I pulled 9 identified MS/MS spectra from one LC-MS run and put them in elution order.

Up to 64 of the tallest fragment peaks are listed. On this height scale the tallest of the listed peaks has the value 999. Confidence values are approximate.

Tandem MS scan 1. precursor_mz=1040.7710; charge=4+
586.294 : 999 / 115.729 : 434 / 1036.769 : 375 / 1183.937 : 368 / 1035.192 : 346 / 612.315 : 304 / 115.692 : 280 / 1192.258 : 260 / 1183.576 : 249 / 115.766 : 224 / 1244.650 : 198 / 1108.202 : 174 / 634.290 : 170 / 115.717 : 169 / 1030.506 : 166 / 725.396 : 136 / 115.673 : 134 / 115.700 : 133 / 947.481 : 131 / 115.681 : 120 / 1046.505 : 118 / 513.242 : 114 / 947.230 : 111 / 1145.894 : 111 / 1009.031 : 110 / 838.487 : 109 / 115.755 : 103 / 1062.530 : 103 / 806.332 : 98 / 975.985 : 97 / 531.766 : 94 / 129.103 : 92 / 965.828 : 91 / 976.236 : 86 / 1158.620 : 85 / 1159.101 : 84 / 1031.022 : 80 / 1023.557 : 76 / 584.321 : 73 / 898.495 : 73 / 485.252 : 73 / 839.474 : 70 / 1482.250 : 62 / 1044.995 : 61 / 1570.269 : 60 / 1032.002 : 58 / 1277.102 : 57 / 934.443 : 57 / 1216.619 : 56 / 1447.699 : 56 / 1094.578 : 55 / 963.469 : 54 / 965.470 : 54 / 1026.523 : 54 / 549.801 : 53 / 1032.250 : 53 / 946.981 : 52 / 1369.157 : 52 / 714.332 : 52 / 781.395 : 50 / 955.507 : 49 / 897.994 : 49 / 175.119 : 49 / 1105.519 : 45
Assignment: FLDHVIIGKPTETTNKNYYSYNHPGGDRLKDPGQER, 90%
Error: +0.9 ppm | Precursor neutral mass: 4159.055 Da | Stretches of unproven order: F1-D3, G8-K9, P10-K16, N17-Y18, S20-N22, H23-D27, R28-D31, P32-E35
Annotated peaks: 586.294 [y5], 612.315 [b5], 1192.258 [b31^3+], 1183.576 [y31^3+], 1108.202 [y29^3+], 725.396 [b6], 947.481 [y33^4+ M+2], 1046.505 [y27^3+], 513.242 [b4], 947.230 [y33^4+ M+1], 1145.894 [y30^3+], 838.487 [b7], 584.321 [a5], 898.495 [b16^2+ M+1], 485.252 [a4], 1044.995 [y18^2+], 1216.619 [y32^3+], 963.469 [y17^2+], 549.801 [y9^2+], 946.981 [y33^4+], 781.395 [y14^2+], 897.994 [b16^2+], 175.119 [y1]

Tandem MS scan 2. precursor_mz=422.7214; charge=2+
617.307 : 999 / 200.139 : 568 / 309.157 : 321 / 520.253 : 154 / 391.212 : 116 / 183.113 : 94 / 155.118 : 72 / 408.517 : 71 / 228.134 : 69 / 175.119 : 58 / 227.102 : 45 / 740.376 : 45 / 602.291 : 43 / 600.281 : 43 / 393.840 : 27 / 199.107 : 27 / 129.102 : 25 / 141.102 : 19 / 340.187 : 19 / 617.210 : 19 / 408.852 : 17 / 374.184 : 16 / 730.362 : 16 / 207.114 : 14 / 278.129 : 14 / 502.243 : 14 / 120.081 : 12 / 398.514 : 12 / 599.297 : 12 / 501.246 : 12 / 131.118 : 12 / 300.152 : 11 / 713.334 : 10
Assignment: NLPELCR, 99%
Error: +1.2 ppm | Precursor neutral mass: 843.428 Da | Stretches of unproven order: N1-L2
Annotated peaks: 617.307 [y5], 200.139 [a2], 309.157 [y5^2+], 520.253 [y4], 391.212 [y3], 228.134 [b2], 175.119 [y1], 227.102 [int(PE)], 600.281 [y5-NH3], 199.107 [int(PE-CO)], 340.187 [int(LPE)], 374.184 [y3-NH3], 278.129 [y2], 502.243 [y4-H2O], 599.297 [y5-H2O], 300.152 [y5-H2O^2+]

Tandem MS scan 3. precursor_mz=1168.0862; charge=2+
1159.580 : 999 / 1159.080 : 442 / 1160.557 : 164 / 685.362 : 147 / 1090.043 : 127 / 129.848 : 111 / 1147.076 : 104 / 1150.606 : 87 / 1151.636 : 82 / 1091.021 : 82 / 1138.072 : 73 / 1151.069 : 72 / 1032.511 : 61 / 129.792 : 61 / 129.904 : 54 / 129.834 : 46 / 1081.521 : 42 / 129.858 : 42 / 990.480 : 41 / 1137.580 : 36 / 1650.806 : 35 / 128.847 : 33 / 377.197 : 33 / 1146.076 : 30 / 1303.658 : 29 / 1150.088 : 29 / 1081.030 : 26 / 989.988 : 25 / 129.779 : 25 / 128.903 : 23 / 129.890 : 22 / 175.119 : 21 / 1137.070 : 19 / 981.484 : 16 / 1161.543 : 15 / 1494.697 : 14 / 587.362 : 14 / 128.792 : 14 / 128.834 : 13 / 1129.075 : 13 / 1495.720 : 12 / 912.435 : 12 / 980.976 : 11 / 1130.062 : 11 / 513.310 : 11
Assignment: VKERGDRWFEPTAGSLEAMR, 90%
Error: +1.7 ppm | Precursor neutral mass: 2334.158 Da | Stretches of unproven order: V1-E3, G5-D6, W8-F9, P11-E17, A18-M19
Annotated peaks: 1159.580 [prec-NH3^2+], 1159.080 [prec-H2O^2+], 685.362 [b6], 1032.511 [y10], 1650.806 [y14], 377.197 [y3], 1303.658 [b10], 1081.030 [b19^2+], 989.988 [y17^2+], 175.119 [y1], 981.484 [y17-H2O^2+ M+1], 1161.543 [y11], 1494.697 [y13], 980.976 [y17-H2O^2+], 513.310 [b4]

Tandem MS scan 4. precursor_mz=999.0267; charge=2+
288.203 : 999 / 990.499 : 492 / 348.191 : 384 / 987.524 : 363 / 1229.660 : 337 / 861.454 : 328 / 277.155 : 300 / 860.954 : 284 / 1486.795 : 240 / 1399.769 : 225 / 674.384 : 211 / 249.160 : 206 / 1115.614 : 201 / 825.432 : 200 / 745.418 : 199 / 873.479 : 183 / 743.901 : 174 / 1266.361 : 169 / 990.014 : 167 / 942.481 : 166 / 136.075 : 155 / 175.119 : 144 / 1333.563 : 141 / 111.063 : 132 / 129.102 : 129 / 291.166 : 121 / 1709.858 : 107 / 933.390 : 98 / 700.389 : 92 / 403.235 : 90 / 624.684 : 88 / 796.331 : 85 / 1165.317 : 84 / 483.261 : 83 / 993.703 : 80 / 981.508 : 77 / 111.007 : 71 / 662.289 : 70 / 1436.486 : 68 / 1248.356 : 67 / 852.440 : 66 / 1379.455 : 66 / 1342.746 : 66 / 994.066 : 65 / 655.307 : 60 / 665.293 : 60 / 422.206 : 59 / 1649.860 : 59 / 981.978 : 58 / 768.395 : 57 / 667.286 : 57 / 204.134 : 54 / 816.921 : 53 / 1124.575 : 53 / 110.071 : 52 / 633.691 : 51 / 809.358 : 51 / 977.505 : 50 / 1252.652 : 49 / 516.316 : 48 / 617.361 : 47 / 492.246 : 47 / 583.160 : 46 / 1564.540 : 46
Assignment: LYAYSGLNKNQAGTLDLR, 99%
Error: +0.5 ppm | Precursor neutral mass: 1996.039 Da | Stretches of unproven order: none
Annotated peaks: 288.203 [y2], 348.191 [b3], 987.524 [y9], 1229.660 [y11], 861.454 [y16^2+ M+1], 277.155 [b2], 860.954 [y16^2+], 1486.795 [y14], 1399.769 [y13], 674.384 [y6], 249.160 [a2], 1115.614 [y10], 825.432 [y15^2+], 745.418 [y7], 873.479 [y8], 743.901 [y14^2+], 990.014 [prec-H2O^2+], 942.481 [y17^2+], 136.075 [imm(Y)], 175.119 [y1], 1709.858 [b16], 700.389 [y13^2+], 403.235 [y3], 852.440 [y16-NH3^2+], 1342.746 [y12], 655.307 [b6], 1649.860 [y15], 768.395 [b7], 816.921 [y15-NH3^2+], 1124.575 [b10], 516.316 [y4], 617.361 [y5]

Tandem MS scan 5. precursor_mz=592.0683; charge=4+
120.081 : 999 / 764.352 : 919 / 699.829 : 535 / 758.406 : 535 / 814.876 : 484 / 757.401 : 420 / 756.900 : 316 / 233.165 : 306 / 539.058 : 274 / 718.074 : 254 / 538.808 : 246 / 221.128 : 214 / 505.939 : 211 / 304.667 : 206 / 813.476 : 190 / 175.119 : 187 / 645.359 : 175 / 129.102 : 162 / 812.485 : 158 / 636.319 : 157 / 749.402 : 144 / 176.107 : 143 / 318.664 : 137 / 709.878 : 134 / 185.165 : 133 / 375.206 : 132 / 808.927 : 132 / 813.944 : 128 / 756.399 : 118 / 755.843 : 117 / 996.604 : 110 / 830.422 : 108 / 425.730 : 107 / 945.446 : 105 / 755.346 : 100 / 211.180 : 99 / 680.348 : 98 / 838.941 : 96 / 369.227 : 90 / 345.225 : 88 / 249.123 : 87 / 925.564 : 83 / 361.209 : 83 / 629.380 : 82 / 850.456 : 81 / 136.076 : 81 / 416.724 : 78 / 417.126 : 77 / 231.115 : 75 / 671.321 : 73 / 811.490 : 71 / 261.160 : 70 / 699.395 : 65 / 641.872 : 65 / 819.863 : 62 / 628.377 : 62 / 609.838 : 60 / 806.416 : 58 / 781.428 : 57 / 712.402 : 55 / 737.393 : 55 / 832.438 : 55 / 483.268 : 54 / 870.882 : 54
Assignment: HRDNILTPEAAAELAERFRR, 90%
Error: +1.3 ppm | Precursor neutral mass: 2364.244 Da | Stretches of unproven order: H1-I5, A11-R19
Annotated peaks: 120.081 [imm(F)], 758.406 [y13^2+], 505.939 [y13^3+], 175.119 [y1], 645.359 [y11^2+], 636.319 [b5], 749.402 [b6], 318.664 [b5^2+], 709.878 [y12^2+], 375.206 [b6^2+], 808.927 [y14^2+], 425.730 [b7^2+], 850.456 [b7], 416.724 [b7-H2O^2+], 609.838 [y10^2+], 832.438 [b7-H2O]

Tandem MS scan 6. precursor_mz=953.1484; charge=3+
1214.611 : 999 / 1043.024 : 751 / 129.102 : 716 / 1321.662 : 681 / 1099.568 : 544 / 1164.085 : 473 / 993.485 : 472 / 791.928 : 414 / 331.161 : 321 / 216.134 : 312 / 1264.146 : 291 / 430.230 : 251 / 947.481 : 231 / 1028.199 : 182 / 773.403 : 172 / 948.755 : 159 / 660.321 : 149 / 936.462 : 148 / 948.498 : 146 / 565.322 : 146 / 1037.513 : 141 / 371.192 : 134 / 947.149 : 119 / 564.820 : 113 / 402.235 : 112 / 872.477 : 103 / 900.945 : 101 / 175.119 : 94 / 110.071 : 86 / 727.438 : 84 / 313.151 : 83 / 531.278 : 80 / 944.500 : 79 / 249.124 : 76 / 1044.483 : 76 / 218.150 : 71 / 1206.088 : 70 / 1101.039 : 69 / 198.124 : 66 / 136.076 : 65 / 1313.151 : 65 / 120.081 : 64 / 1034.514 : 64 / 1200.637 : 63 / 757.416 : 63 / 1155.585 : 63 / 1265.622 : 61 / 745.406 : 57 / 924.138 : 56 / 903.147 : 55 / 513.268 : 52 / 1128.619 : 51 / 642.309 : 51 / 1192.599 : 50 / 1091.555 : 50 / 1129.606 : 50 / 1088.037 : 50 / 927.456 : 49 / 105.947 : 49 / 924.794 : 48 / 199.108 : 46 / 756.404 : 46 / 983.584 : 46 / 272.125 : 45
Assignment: SKDVTEIVNACDAGREGELIFHNLAR, 99%
Error: +1.6 ppm | Precursor neutral mass: 2856.423 Da | Stretches of unproven order: C11-D12, G14-E18, F21-A25
Annotated peaks: 1214.611 [y22^2+], 1043.024 [y19^2+], 1321.662 [y24^2+], 1099.568 [y20^2+], 1164.085 [y21^2+], 993.485 [y18^2+], 791.928 [y14^2+], 331.161 [b3], 216.134 [b2], 1264.146 [y23^2+], 430.230 [b4], 947.481 [prec-NH3^3+], 773.403 [b7], 660.321 [b6], 936.462 [y17^2+], 947.149 [prec-H2O^3+], 402.235 [a4], 872.477 [b8], 900.945 [y16^2+], 175.119 [y1], 110.071 [imm(H)], 313.151 [b3-H2O], 531.278 [b5], 1206.088 [y22-NH3^2+], 198.124 [b2-H2O], 1313.151 [y24-NH3^2+], 120.081 [imm(F)], 1034.514 [y19-NH3^2+], 757.416 [y6], 1155.585 [y21-NH3^2+], 745.406 [a7], 924.138 [y25^3+], 513.268 [b5-H2O], 642.309 [b6-H2O], 927.456 [y17-H2O^2+], 199.108 [b2-NH3], 756.404 [y13^2+], 983.584 [y8]

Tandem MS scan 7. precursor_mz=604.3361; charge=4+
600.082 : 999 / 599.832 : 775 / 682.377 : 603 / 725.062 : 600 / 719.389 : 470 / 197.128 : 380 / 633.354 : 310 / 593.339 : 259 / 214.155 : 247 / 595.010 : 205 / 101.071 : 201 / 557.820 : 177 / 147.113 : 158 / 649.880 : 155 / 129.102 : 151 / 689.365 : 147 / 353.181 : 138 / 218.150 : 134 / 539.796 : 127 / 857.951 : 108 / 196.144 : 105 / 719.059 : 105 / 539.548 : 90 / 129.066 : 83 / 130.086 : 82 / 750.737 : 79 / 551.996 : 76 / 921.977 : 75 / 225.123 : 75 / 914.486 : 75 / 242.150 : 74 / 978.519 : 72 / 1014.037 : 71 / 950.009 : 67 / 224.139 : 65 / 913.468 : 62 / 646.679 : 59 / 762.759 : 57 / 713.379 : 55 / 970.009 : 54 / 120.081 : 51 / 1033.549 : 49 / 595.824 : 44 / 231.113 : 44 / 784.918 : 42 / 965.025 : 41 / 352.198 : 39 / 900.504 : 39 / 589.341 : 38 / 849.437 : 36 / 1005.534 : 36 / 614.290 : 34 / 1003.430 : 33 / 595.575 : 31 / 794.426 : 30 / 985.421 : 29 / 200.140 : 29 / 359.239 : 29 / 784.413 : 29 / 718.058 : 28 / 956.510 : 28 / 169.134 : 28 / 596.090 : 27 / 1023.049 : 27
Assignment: QIQFDETARQALLRGVEQIAK, 90%
Error: +3.1 ppm | Precursor neutral mass: 2413.315 Da | Stretches of unproven order: T7-E17, Q18-I19
Annotated peaks: 600.082 [prec-NH3^4+], 599.832 [prec-H2O^4+], 682.377 [y18^3+], 725.062 [y19^3+], 633.354 [y17^3+], 214.155 [a2], 595.010 [y16^3+], 101.071 [a1], 147.113 [y1], 129.102 [y1-H2O], 353.181 [b3-NH3], 218.150 [y2], 130.086 [y1-NH3], 551.996 [y15^3+], 225.123 [b2-NH3], 242.150 [b2], 978.519 [b17^2+], 224.139 [b2-H2O], 762.759 [y20^3+], 970.009 [b17-NH3^2+], 120.081 [imm(F)], 1033.549 [b18-H2O^2+], 352.198 [b3-H2O], 614.290 [b5-H2O], 200.140 [y2-H2O]

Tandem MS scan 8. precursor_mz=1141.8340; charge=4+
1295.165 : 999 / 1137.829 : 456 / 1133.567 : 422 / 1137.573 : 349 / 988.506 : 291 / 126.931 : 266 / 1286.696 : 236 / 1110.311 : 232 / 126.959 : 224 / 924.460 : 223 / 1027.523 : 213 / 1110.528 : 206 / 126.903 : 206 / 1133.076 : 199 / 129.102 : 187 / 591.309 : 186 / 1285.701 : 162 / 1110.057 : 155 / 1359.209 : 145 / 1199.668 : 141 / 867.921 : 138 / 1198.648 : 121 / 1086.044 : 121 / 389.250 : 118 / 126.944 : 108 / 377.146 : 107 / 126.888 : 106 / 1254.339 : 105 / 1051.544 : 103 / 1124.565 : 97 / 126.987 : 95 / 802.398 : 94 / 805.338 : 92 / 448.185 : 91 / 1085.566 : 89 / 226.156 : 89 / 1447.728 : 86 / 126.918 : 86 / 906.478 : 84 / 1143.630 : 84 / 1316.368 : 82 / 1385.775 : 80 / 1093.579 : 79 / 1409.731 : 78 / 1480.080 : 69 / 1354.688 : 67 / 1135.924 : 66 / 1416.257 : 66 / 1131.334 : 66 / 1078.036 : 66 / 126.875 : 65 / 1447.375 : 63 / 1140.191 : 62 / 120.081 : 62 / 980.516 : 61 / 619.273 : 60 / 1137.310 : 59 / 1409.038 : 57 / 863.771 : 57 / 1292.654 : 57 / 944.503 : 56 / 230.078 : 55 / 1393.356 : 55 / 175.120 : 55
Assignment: KPDYDADKLIEVSEMLKPVYEGLGKFASHRNEVVDSDTLR, 90%
Error: +2.5 ppm | Precursor neutral mass: 4563.307 Da | Stretches of unproven order: K1-P2, D3-D5, A6-D7, K8-I10, E11-E14, P18-D35, S36-D37, T38-L39
Annotated peaks: 1295.165 [y23^2+], 1137.829 [prec-NH3^4+ M+1], 1137.573 [prec-NH3^4+], 988.506 [b17^2+], 924.460 [b16^2+], 591.309 [y5], 1359.209 [y24^2+], 867.921 [b15^2+], 389.250 [y3], 802.398 [b14^2+], 805.338 [b7], 226.156 [b2], 906.478 [y24^3+], 1135.924 [y30^3+], 120.081 [imm(F)], 619.273 [b5], 863.771 [y23^3+], 175.120 [y1]

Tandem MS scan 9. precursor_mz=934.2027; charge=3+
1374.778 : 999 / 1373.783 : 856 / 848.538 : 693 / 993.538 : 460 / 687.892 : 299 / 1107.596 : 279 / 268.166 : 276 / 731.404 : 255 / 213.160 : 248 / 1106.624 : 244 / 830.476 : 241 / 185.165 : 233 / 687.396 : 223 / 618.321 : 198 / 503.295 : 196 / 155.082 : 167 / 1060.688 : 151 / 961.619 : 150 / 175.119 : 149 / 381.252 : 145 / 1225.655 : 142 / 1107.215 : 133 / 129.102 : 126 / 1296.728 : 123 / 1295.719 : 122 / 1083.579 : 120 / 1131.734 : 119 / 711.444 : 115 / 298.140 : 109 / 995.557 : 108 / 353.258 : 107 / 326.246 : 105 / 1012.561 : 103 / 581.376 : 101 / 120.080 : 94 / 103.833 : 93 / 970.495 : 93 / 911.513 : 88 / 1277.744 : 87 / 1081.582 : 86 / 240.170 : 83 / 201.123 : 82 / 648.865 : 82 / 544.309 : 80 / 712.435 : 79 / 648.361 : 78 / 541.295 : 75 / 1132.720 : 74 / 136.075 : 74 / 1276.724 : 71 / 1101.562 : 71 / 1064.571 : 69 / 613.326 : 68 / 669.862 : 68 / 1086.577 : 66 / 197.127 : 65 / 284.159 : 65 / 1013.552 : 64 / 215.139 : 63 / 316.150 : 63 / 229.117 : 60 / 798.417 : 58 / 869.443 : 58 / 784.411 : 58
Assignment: IVLATNVAETSLTIPGIIYVIDSGLAR as its M+1 isotope, 90%
Precursor neutral mass: 2799.586 Da (M+1 peak) | Stretches of unproven order: I1-V2, A4-V7, A8-E9, S11-I14, G16-I17, S23-A26
Annotated peaks: 1374.778 [y13 M+1], 1373.783 [y13], 993.538 [y9], 687.892 [y13^2+ M+1], 268.166 [int(IPG)], 731.404 [y7], 213.160 [b2], 1106.624 [y10], 830.476 [y8], 185.165 [a2], 687.396 [y13^2+], 618.321 [y6], 503.295 [y5], 155.082 [int(PG)], 175.119 [y1], 381.252 [int(IPGI)], 1296.728 [b13-H2O M+1], 1295.719 [b13-H2O], 711.444 [b7], 298.140 [int(IDS-H2O)], 326.246 [b3], 1012.561 [b10], 911.513 [b9], 1081.582 [b11-H2O], 201.123 [int(SL)], 136.075 [imm(Y)], 1276.724 [y12], 197.127 [int(LT-H2O)], 215.139 [int(LT)], 316.150 [int(IDS)], 229.117 [int(ID)]

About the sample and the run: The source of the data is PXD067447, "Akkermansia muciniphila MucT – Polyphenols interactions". Sample from Akkermansia muciniphila ATCC BAA-835. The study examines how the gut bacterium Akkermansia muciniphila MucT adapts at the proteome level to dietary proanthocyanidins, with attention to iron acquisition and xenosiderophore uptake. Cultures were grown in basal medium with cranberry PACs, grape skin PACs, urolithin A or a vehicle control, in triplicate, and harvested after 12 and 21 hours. Recorded for this sample: strain: MucT (ATCC BAA-835); material: cells; medium: basal medium; treatment: vehicle control; time: 21 h. Digested with trypsin. Fragmentation: HCD; instrument: Orbitrap Exploris 480.